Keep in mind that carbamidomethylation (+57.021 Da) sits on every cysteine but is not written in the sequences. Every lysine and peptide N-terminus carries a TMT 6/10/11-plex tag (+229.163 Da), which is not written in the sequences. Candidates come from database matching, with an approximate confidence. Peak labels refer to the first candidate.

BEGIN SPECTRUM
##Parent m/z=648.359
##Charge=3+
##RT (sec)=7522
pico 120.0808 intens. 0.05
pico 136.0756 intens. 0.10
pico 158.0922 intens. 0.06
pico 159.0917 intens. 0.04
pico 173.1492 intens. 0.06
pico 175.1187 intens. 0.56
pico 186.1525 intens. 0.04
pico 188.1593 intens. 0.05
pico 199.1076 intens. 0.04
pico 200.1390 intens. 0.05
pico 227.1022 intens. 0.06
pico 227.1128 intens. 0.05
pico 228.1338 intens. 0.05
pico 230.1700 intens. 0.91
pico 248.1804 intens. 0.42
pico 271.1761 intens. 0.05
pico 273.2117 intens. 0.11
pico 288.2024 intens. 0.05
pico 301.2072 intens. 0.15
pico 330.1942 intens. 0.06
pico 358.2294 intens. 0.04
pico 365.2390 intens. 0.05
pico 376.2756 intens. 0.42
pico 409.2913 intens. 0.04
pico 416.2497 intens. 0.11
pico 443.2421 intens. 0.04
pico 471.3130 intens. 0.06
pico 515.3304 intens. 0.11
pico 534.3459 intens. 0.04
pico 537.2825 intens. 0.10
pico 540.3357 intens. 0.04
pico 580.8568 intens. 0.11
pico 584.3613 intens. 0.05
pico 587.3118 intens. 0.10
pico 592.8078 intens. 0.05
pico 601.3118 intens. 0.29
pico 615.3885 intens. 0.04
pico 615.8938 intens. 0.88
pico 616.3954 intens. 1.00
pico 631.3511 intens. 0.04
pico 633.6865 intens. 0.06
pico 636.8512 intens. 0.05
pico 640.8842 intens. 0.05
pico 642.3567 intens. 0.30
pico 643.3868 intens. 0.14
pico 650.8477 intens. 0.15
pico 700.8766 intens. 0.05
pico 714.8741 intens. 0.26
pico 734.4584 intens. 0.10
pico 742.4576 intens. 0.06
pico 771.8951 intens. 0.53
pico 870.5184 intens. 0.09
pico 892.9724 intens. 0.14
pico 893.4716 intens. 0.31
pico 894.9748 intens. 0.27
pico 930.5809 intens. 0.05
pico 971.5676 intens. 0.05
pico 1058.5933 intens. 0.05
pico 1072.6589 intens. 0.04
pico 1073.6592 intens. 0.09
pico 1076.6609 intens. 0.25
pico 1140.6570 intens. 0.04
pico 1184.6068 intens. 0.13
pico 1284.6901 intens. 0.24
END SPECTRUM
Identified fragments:
ion	m/z
y1-NH3+	158.0922
W immonium	159.0917
y1+	175.1187
whole tag	230.1700
y2-NH3+	271.1761
y2+	288.2024
b3++	330.1942
b1+	416.2497
b5++	443.2421
y4+	515.3304
b7++	537.2825
b8++	601.3118
parent-H2O+++	642.3567
y5+	643.3868
b9++	650.8477
b10++	714.8741
y6+	742.4576
b11++	771.8951
y7+	870.5184
y8+	971.5676
y9+	1058.5933
y11+	1284.6901
Candidate sequences:
1) WSRPESTQVQNILR [0.99]
Modified residues: only the fixed ones; Molecular formula: C82[13C]4H140N25[15N]O25; Bonds covered: 11 of 13; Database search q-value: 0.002; From protein: Geranylgeranyl pyrophosphate synthase (GGPS1, O95749); Peptide ends: one end was not made by the enzyme; Order not fixed by the main ion series: S2-R3, P4-E5

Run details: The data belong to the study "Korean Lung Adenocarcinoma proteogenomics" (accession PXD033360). This one is from Homo sapiens. The sample: material: lung tissue; clinical group: never-smoker lung adenocarcinoma without EGFR or ALK alteration; extract: tryptic peptides, high-pH reversed-phase fraction, global proteome; fraction: 4. Enzymatic digestion was performed using trypsin. Mass spectrometer Q Exactive, fragmentation HCD.